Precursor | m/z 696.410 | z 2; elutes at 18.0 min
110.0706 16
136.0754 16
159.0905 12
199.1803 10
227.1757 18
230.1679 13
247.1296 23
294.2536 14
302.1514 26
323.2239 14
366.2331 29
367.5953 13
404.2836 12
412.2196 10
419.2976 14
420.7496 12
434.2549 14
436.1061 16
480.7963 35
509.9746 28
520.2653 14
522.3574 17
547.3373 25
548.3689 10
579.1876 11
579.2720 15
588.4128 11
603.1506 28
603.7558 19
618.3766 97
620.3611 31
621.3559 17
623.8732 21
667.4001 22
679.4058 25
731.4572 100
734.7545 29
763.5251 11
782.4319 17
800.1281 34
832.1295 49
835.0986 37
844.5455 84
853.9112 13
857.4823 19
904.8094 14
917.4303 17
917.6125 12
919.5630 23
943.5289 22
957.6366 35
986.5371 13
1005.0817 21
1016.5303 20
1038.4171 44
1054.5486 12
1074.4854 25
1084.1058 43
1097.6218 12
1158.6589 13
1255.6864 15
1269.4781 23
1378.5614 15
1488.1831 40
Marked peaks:
y2: 247.13
b1: 434.25
b2: 547.34
b3: 618.38
b4: 731.46
b5: 844.55
b6: 957.64
int. LGM: 302.15
Candidates:
1. [TMTpro]-ELAILLGMLD, very strong, 99%
Modified residues: a TMTpro tag on the N-terminus; Molecular formula: C57[13C]7H111N11[15N]2O18S; Calculated mass: 1390.8066 Da; Intensity explained: 27%; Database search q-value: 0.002; Species: Homo sapiens; Observed mass: 1390.805 Da

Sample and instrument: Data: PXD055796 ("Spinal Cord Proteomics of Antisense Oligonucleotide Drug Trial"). Taxonomy: Homo sapiens. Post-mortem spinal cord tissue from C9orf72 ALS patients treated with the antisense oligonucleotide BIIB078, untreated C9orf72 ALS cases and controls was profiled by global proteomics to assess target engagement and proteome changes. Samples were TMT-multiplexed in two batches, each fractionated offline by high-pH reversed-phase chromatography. Recorded for this sample: run type: fraction series; material: spinal cord tissue; extract: high-pH reversed-phase peptide fraction; fraction: 24. The proteins underwent trypsin digestion. These are HCD spectra acquired on Orbitrap Astral.